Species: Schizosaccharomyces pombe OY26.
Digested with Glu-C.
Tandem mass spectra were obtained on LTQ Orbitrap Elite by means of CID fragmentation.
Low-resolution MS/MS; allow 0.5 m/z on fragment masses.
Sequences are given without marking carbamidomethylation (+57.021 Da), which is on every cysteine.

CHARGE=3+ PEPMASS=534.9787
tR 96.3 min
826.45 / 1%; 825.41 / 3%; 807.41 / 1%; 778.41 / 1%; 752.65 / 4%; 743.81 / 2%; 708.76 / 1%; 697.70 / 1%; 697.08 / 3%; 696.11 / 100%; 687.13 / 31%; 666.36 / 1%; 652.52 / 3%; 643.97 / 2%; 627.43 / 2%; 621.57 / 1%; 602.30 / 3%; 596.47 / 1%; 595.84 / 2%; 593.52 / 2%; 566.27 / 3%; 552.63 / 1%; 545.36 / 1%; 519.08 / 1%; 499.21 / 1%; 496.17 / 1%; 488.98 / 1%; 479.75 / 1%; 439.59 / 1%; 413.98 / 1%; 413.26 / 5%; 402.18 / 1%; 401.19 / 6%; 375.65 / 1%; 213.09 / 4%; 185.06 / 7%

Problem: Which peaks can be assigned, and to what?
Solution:
  185.06 a2
  213.09 b2
  401.19 y3
  402.18 y3 M+1
  602.30 b11^2
  627.43 y5
  652.52 y11^2
  687.13 y12-H2O^2
  696.11 y12^2
  752.65 y13^2
  825.41 y7
  826.45 y7 M+1

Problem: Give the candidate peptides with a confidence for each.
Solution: VISIDHLPTLLPRE [0.99]

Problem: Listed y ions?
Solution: y3, y5, y7, y11, y12 and y13.

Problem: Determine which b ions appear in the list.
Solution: b2 and b11.